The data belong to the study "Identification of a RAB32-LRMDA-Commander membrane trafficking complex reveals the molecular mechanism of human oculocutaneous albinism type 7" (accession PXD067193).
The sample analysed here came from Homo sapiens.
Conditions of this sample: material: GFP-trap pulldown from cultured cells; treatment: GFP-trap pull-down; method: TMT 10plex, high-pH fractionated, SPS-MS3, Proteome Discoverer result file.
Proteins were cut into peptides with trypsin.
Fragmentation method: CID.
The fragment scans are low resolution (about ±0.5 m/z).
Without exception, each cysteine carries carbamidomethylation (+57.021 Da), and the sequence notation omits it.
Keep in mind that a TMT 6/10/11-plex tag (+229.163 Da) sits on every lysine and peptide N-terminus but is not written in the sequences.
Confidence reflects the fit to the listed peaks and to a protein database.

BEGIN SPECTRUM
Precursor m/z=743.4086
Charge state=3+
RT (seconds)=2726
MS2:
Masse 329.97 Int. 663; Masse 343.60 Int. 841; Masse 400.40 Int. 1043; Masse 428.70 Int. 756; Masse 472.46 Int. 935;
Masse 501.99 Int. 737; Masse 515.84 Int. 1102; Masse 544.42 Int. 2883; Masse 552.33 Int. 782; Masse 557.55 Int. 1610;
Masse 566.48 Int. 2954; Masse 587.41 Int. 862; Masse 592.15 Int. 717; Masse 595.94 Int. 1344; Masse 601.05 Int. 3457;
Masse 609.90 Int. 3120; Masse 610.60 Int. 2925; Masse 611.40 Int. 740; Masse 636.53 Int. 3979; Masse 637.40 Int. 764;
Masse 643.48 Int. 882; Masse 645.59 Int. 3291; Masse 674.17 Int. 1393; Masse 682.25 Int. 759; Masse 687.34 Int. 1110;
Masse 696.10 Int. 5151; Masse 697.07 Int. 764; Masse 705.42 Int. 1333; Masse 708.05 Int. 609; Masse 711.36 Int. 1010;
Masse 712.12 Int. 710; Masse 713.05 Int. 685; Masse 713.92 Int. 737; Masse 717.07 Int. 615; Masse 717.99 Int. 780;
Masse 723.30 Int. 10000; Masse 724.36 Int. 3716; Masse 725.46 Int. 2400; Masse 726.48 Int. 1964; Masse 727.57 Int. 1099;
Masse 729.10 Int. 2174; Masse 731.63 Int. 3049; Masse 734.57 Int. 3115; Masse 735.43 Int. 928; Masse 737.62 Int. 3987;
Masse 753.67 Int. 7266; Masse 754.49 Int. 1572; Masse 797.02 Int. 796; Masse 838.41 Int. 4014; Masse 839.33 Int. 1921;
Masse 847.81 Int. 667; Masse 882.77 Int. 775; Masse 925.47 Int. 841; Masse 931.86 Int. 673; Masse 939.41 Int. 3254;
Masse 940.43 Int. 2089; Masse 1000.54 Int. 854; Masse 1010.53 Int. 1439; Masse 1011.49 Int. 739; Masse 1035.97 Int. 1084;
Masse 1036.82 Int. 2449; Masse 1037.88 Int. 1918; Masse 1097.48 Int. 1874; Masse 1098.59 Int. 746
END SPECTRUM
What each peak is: y7 (723.30); y8 +N[+0.9840] (838.41); y9 +T (939.41); y10 +A (1010.53); y11 +S (1097.48); y13 2+ +ST (643.48); b1 +K (587.41); b3 2+ +VL (400.40); b4 2+ +G (428.70); b5 2+ +S (472.46); b6 2+ +S (515.84); b7 2+ +T (566.48); b8 2+ +S (609.90); b9 2+ +A (645.59); b10 2+ +T (696.10); b11 2+ +N[+0.9840] (753.67); b12 2+ +S (797.02); y7-H2O (705.42); b9-H2O 2+ or y6 (636.53); parent-H2O 3+ (737.62); y7 isotope (724.36); y8 isotope (839.33); y10 isotope (1011.49); y11 isotope (1098.59)
Peptide candidates:
1) KVLGSSTSATN[+0.9840]STSVSSR (prob. 99%)
PTMs: deamidation on N11
Elemental formula: C86[13C]8H164N24[15N]2O35
Intensity explained: 55%
Cleavages seen: 11 of 17
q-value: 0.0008
Protein match: PCNA-associated factor (PCLAF, Q15004)
Residues: 24-41
Taxon: Homo sapiens
Observed mass: 2227.204 Da